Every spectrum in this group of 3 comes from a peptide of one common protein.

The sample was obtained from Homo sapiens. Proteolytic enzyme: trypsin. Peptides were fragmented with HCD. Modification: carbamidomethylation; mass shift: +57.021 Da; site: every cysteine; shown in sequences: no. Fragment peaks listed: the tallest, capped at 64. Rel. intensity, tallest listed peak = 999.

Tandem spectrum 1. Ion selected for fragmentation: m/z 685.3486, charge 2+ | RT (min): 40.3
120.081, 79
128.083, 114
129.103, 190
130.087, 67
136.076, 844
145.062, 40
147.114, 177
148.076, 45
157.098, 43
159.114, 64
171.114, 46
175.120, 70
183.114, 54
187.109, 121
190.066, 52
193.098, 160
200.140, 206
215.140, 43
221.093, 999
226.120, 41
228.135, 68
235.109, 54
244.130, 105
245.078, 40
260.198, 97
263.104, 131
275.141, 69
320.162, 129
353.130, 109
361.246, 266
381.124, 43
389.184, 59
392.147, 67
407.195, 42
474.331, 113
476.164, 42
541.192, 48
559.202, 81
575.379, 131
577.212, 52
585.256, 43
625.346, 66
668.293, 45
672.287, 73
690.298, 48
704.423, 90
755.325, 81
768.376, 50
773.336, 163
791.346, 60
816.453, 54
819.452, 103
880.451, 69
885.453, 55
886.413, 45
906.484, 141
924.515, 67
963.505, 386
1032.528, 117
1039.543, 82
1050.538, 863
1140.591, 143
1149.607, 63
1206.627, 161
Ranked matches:
- YGVSGSDQ(+0.98)TLTIK	0.99
Marked peaks: b2 221.093, y10 1050.538, imm. Y 136.076, y9 963.505, y3 361.246, y1-H2O 129.103, y1 147.114, y12 1206.627, a2 193.098, y8 906.484, y5 575.379, b3 320.162, VS internal 187.109, y10-H2O 1032.528, y4 474.331, GVS internal 244.130, y7 819.452, y2 260.198, y6 704.423, y1-NH3 130.087, VS-CO internal 159.114, y11 1149.607, b4-H2O 389.184, TL internal 215.140, GV internal 157.098, b4 407.195, GVS-H2O internal 226.120, DQ(+0.98) internal 245.078, SG internal 145.062

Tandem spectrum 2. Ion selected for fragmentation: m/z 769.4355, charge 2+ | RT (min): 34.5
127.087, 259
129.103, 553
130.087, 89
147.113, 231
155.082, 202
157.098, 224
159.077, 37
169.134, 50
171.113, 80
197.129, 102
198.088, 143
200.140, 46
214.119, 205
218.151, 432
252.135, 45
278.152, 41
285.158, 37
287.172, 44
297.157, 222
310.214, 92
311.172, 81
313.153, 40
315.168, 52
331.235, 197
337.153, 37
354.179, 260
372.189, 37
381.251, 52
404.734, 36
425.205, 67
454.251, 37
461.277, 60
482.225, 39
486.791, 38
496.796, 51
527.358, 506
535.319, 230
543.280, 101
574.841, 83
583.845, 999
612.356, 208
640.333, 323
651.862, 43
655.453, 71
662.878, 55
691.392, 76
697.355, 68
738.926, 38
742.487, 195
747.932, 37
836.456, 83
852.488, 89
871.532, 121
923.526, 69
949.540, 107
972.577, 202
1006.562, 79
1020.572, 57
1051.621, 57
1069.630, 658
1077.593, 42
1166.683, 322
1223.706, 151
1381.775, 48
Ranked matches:
- (+43.01)-IGTGPPTESKPVIAK	0.99
Marked peaks: y11++ 583.845, y10 1069.630, a1 129.103, y5 527.358, y2 218.151, PPTESK internal 640.333, y11 1166.683, b4-H2O 354.179, GP-CO internal 127.087, y1 147.113, y10++ 535.319, b1 157.098, b3-H2O 297.157, y12++ 612.356, b2 214.119, y9 972.577, GP internal 155.082, y3 331.235, y7 742.487, y12 1223.706, y8 871.532, PV internal 197.129, PTESK internal 543.280, PVI internal 310.214, y1-NH3 130.087, y11-H2O++ 574.841, y14++ 691.392, y6 655.453, PPTE internal 425.205, y10-H2O 1051.621, y13++ 662.878, b3 315.168, PVIA internal 381.251, PV-CO internal 169.134, y14 1381.775, y2-H2O 200.140, GPP internal 252.135, a3 287.172, b13-H2O++ 651.862, GTGP internal 313.153, y9++ 486.791, b4 372.189, GT internal 159.077

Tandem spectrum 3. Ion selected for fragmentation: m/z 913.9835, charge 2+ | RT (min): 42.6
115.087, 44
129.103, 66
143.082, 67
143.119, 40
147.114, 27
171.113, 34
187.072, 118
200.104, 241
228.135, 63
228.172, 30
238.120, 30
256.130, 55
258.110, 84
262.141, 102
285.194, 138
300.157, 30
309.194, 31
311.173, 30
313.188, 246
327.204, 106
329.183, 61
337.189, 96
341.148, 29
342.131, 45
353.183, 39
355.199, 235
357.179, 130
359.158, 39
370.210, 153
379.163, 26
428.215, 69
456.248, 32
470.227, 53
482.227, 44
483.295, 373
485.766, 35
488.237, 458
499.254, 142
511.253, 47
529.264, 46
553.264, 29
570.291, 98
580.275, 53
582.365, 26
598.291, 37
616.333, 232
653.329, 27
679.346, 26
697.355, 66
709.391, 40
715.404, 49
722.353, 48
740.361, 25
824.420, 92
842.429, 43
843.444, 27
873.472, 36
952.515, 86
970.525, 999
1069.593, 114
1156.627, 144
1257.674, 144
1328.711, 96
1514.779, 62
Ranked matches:
- (+43.01)-VGLGEATSVPGTVKPEDK	0.99
Marked peaks: y9 970.525, y4 488.237, PGTVK internal 483.295, b3 313.188, b2 200.104, KPE internal 355.199, y5 616.333, b4 370.210, y11 1156.627, y12 1257.674, b5 499.254, a3 285.194, GLGE internal 357.179, GE internal 187.072, y10 1069.593, y2 262.141, b6 570.291, KPE-H2O internal 337.189, y13 1328.711, y9-H2O 952.515, GEA internal 258.110, b1 143.082, y1-H2O 129.103, GLG internal 228.135, y15 1514.779, PGT internal 256.130, y4-H2O 470.227, y6 715.404, PED internal 342.131, a1 115.087, GL-CO internal 143.119, GEAT internal 359.158, y8 873.472, y9++ 485.766, GL internal 171.113, VK internal 228.172, PGT-H2O internal 238.120, LGE internal 300.157, y1 147.114, b7-H2O 653.329, b8-H2O 740.361

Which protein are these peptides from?
Titin (TTN, Q8WZ42).